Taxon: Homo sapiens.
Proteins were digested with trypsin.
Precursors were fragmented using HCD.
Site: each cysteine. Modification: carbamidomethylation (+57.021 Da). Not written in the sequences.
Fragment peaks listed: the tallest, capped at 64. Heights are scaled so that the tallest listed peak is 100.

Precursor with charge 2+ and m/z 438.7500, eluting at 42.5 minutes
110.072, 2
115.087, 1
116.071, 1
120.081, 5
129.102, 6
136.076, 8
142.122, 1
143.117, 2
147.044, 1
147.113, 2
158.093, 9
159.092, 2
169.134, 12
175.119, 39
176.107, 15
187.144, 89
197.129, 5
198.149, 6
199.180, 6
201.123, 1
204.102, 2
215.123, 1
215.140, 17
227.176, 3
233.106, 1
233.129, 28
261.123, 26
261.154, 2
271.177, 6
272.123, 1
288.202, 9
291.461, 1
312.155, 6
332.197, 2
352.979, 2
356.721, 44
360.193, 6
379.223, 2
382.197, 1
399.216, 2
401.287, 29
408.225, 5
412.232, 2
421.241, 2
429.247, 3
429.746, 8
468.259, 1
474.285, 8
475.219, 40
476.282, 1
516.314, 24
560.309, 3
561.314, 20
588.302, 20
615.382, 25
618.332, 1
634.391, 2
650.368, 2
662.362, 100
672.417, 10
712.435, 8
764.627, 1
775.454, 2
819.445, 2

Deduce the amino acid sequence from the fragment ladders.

Precursor (2+) at m/z 438.7500: neutral mass 875.485 Da.

From the C-terminus, the y series, with water plus one proton (19.018) as its origin:
y1 175.119: +156.101 = R
y2 288.202: +113.083 = L/I
y3 474.285: +186.083 = W
y4 561.314: +87.029 = S
y5 662.362: +101.048 = T
y6 775.454: +113.092 = L/I
Remainder from the last y ion to MH+: 101.04 = T

The assignment is TLTSWLR, and calculation gives its mass as 875.487 Da. Caveat: nothing in these steps tells L from I.

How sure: confident
Fragment annotation: y1 175.12, y2 288.20, y3 474.29, y4 561.31, y5 662.36, y6 775.45, b2 215.14, y1-NH3 158.09, y2-NH3 271.18, y6-H2O 2+ 379.22, b2-H2O 197.13, a2 187.14, p-H2O 2+ 429.75, imm(W) 159.09